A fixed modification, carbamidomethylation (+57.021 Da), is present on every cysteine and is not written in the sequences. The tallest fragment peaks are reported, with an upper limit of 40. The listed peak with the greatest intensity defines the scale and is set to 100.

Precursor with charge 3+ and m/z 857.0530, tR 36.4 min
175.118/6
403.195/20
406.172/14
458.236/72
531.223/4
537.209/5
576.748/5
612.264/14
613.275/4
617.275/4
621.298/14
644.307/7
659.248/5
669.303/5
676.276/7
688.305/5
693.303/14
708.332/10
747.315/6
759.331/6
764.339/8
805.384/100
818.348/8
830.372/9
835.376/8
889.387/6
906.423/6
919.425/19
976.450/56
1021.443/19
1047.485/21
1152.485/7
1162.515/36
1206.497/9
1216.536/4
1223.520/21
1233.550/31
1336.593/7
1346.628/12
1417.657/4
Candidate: YNQMGVAAADMALADAGNPSYPADR
Confidence: firm
Mods: none
Calculated mass: 2568.1373 Da
Intensity explained: 90%
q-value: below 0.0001
Protein match: 3-oxoacyl-[acyl-carrier-protein] synthase 2 (fabF2, A0A0D8FRM2)
Protein positions: 69-93
Residues whose order the peaks leave open: Y1-Q3, G5-V6, P22-D24
Peak assignments: {"y1": 175.118, "y7(2+)": 403.195, "b3": 406.172, "y4": 458.236, "b4": 537.209, "y12(2+)": 617.275, "y5": 621.298, "b6-NH3": 676.276, "b6": 693.303, "y6": 708.332, "b7-NH3": 747.315, "b7": 764.339, "y7": 805.384, "b8-NH3": 818.348, "b8": 835.376, "b9-NH3": 889.387, "b9": 906.423, "y8": 919.425, "y9": 976.450, "b10": 1021.443, "y10": 1047.485, "b11": 1152.485, "y11": 1162.515, "b12-NH3": 1206.497, "y12-NH3": 1216.536, "b12": 1223.520, "y12": 1233.550, "b13": 1336.593, "y13": 1346.628, "y14": 1417.657}

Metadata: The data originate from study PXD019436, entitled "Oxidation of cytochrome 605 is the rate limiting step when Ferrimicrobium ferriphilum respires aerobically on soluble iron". The sample was sourced from Ferrimicrobium acidiphilum DSM 19497. Sample details: strain: DSM 19497; material: cells. Proteins were digested with trypsin. These are HCD spectra acquired on Orbitrap Fusion.